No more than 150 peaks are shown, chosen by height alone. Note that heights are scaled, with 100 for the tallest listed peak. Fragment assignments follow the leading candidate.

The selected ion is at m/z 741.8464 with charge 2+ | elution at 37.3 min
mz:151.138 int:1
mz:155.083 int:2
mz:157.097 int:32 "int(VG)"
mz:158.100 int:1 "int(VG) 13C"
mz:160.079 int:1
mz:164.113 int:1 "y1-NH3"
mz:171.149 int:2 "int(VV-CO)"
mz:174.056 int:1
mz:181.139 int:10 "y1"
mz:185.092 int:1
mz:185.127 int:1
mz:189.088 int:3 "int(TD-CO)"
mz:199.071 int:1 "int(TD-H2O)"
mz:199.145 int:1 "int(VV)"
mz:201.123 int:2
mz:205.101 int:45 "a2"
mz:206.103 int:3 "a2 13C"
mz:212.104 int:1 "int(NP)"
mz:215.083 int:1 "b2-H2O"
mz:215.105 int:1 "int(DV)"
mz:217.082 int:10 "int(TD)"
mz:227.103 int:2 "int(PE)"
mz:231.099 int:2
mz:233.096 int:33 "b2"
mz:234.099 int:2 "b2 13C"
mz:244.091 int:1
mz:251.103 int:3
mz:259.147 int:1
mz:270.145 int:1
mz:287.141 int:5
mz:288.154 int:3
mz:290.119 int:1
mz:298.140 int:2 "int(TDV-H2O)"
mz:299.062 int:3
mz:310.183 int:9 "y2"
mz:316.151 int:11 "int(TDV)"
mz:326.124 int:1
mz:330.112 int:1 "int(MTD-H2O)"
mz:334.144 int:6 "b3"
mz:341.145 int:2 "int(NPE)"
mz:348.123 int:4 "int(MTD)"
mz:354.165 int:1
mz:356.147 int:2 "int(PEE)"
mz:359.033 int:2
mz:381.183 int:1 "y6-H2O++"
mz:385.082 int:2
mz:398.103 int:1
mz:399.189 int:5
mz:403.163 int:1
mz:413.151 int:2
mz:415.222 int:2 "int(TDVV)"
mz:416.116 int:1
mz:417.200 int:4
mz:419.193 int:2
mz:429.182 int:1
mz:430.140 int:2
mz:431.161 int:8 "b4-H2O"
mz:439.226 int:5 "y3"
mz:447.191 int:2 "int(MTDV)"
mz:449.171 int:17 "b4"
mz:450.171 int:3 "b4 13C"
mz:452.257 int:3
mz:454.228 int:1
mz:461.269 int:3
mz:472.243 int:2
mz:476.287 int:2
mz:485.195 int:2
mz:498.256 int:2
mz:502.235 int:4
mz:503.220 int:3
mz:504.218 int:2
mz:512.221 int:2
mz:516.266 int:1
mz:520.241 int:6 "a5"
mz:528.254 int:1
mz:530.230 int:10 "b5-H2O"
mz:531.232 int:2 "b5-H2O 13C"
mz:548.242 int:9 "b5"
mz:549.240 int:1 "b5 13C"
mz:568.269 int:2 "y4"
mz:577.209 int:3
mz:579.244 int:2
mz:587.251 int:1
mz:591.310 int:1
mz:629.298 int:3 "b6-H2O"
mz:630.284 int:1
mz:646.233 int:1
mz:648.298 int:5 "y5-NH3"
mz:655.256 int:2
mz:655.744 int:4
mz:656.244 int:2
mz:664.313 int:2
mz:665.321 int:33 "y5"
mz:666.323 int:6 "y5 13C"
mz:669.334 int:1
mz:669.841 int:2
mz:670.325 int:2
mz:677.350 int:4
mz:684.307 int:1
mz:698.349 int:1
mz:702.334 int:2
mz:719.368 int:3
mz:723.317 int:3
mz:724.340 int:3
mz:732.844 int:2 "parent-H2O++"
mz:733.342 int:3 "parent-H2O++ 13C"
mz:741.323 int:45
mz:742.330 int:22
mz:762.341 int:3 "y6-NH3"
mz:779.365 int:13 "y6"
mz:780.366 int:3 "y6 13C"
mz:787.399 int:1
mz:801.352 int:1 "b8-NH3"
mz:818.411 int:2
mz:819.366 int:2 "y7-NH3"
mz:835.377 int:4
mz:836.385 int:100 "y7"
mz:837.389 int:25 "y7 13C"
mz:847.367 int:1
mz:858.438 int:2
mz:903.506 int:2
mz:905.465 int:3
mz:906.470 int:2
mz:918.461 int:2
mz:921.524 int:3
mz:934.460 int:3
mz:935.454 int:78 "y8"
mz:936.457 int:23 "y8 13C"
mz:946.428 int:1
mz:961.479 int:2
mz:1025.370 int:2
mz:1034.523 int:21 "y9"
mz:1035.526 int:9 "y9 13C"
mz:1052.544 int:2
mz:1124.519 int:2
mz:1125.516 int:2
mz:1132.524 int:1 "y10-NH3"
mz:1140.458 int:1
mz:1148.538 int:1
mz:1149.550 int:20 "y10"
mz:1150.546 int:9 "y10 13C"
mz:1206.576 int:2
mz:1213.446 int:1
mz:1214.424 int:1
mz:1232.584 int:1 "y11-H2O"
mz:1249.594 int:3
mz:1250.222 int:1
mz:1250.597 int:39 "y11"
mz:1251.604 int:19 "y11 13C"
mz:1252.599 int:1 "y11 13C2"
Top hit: TMTDVVGNPEEER(+6)
Certainty: 99%
PTMs: a heavy SILAC label on R13
Elemental formula: C53[13C]6H97N17O25S
Error: +1.3 ppm
Matched intensity: 74%
Bonds covered: 11 of 12
Protein match: SWI/SNF-related matrix-associated actin-dependent regulator of chromatin subfamily D member 1 (SMARCD1, Q96GM5)
Position in protein: 465-477
Taxon: Homo sapiens
Observed mass: 1481.678 Da
Order taken from the database: T1-M2

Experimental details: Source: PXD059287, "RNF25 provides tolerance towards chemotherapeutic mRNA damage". The sample analysed here came from Homo sapiens. Protease used: trypsin. Run on Q Exactive Plus, fragmented with HCD.